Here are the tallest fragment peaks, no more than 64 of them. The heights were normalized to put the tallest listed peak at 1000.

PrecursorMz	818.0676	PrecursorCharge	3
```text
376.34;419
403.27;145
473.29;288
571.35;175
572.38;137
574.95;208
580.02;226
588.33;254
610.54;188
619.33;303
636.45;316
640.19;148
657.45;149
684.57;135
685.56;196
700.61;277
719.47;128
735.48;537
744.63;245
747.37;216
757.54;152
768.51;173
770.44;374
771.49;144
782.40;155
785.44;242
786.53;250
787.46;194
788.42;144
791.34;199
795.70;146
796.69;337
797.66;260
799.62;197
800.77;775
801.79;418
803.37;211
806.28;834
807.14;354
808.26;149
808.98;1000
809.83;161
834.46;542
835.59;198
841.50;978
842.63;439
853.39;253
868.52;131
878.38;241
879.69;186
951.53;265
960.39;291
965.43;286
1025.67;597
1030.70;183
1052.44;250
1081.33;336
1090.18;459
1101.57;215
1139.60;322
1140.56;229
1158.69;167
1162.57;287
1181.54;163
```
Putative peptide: (+229.16)-GSPLN(+0.98)AAPYGIESMSQDTEVR (confidence 0.90)
Modified residues: a TMT 6/10/11-plex tag on the N-terminus and deamidation on N5
Error: +0.8 ppm
Intensity explained: 44%
Cleavages seen: 13 of 20
From protein: Tyrosine-protein phosphatase non-receptor type 1 (PTPN1, P18031)
Position in protein: 351-371
Species: Homo sapiens
Precursor neutral mass: 2451.181 Da
Residues whose order the peaks leave open: G1-A6, P8-Y9, D17-T18
Labelled peaks: y3 403.27, y5 619.33, y6 747.37, y7 834.46, y8 965.43, y9 1052.44, y10 1181.54, y14 2+ 806.28, b6 770.44, b7 841.50, b9 1101.57, b10 1158.69, b10 2+ 580.02, b11 2+ 636.45, b13 2+ 744.63, b15 2+ 853.39, b18 2+ 1025.67, b19 2+ 1090.18, b20 2+ 1139.60, b13-H2O 2+ 735.48, b6 isotope 771.49, y7 isotope 835.59, b7 isotope 842.63

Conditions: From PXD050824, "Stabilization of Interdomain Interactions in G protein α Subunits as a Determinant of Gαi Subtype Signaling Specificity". This sample is of Homo sapiens origin. Digestion protease: trypsin. The fragmentation method was CID, and the measurements were made on Orbitrap Fusion. Expect fragment mass errors of up to 0.5 m/z.